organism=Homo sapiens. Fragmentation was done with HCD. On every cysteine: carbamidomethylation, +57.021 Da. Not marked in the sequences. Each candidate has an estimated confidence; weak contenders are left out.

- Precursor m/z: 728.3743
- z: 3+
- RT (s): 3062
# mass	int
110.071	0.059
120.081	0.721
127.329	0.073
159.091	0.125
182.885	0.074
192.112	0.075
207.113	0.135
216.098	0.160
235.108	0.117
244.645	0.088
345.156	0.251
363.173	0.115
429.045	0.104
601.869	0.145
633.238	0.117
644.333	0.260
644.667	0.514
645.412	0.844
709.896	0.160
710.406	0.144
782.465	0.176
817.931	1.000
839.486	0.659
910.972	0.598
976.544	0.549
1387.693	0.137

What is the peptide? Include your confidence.
FSQWSETDLLHGHPLFLR
Confidence in the match: 0.99

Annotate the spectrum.
110.071 (imm H); 120.081 (imm F); 159.091 (imm W); 207.113 (a2); 216.098 (internal-SQ); 235.108 (b2); 345.156 (b3-H2O); 645.412 (y5); 709.896 (y12++); 782.465 (y6); 817.931 (y14++); 839.486 (y7); 910.972 (y15++); 976.544 (y8)

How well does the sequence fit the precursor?
By calculation the m/z is 728.3726, which means an error of +2.3 ppm.

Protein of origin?
DNA ligase 3 (LIG3, P49916), residues 35 to 52.